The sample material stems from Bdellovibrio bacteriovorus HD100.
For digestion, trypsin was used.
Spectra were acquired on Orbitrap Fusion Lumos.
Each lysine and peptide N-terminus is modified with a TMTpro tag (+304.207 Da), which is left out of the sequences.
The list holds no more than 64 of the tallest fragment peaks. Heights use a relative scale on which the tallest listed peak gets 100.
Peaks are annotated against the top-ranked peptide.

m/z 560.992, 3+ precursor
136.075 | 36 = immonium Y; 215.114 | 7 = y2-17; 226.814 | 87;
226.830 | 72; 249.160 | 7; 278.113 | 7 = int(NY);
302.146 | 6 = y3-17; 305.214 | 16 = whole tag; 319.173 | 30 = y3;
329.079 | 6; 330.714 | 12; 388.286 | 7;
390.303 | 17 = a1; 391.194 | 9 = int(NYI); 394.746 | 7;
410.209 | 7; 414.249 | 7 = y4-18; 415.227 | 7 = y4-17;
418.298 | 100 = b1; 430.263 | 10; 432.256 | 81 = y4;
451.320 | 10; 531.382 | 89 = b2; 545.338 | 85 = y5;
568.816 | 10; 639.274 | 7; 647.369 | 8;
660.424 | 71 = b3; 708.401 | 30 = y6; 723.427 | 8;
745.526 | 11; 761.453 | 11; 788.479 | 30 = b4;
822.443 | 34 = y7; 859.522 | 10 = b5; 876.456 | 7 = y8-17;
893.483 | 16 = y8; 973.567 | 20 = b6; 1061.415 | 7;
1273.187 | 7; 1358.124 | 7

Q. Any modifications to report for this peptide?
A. Nope.

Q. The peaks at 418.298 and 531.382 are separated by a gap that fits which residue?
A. A residue mass of 113.084, that of leucine or isoleucine (L/I), matches the observed gap of 113.084.

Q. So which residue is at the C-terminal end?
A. Arginine [R].

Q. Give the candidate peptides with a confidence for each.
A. ILEQANYILSGR
P(correct): 99%
Competing matches: none

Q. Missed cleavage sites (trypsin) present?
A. None.

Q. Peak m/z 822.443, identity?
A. The ion y7 accounts for m/z 822.443: the last 7 residues (NYILSGR), charge 1+.

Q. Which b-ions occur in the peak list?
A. b1, b2, b3, b4, b5 and b6.

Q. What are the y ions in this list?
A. y3, y4, y5, y6, y7 and y8.